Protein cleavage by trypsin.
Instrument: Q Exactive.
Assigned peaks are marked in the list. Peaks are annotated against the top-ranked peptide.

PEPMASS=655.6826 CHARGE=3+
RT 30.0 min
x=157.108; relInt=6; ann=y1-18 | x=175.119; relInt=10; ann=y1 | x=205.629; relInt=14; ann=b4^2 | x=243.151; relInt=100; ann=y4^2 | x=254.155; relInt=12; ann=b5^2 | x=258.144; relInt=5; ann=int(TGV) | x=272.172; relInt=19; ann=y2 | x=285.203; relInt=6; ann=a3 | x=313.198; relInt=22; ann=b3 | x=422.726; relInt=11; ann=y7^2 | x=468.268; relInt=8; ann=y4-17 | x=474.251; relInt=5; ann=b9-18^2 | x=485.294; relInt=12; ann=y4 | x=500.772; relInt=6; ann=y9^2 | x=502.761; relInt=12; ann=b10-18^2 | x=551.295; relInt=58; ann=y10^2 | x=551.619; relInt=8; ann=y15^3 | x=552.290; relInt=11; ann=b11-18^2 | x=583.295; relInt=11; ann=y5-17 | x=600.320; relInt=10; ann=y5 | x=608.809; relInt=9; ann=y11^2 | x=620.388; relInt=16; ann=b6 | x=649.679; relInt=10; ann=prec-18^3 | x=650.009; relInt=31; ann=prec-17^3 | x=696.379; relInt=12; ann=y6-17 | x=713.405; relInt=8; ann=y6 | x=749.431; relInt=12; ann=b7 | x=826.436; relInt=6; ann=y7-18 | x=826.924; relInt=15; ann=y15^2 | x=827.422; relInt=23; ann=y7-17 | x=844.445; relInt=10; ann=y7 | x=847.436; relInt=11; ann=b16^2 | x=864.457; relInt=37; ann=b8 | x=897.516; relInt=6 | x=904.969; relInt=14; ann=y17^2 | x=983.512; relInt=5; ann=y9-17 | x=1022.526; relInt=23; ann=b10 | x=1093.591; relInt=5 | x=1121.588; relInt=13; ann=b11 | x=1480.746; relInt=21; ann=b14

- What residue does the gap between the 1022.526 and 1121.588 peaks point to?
  Observed 99.062, residue mass 99.068, matched to valine (V).

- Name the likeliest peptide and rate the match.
  RGVPPIEDTGVMLDGRPR
Reliability: 99%
Other contenders: none